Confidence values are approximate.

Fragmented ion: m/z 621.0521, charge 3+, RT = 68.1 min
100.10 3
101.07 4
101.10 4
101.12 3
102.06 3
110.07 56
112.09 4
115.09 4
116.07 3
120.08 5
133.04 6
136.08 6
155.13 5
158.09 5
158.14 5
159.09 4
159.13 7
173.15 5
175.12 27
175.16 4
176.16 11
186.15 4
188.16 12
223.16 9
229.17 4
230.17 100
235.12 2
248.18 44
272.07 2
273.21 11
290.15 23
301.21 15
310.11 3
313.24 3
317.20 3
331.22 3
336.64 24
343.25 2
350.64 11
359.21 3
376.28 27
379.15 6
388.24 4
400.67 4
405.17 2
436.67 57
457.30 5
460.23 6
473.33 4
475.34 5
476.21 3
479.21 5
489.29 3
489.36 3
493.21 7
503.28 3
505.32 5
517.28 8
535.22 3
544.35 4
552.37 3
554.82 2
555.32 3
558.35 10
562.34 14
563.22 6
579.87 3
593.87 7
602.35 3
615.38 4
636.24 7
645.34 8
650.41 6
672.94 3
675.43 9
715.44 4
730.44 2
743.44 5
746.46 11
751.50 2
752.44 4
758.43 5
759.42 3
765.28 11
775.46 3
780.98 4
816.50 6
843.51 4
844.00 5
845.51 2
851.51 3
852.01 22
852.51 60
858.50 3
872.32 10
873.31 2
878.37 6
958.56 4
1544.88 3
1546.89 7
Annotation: y1 376.28, y2 505.32, y3 562.34, y4 675.43, y5 746.46, y6^2+ 552.37, y8^2+ 672.94, y10^2+ 780.98, b1 301.21, b2 388.24, b3 517.28, b4 645.34, b5 758.43, b6^2+ 558.35, b7^2+ 593.87, b8^2+ 650.41, b10^2+ 743.44, a1 273.21, a3 489.29, prec-NH3^3+ 615.38, imm. Q 101.07, imm. E 102.06, cleaved tag 230.17
Top hit: (tmt)-ASEQLK(tmt)ALGEK(tmt), probability 99%
Modified residues: a TMT 6/10/11-plex tag on the N-terminus, a TMT 6/10/11-plex tag on K6 and a TMT 6/10/11-plex tag on K11
Monoisotopic mass: 1860.1289 Da
Explained intensity: 30%
Bonds covered: 10 of 10
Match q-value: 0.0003
Source protein: Apolipoprotein A-I (APOA1, P15497)
Position in protein: 218-228
Measured neutral mass: 1860.134 Da

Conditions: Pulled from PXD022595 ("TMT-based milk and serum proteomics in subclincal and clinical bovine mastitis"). The material is from Bos taurus. The sample: material: serum. Proteins were digested with trypsin. Analysis was carried out on Q Exactive.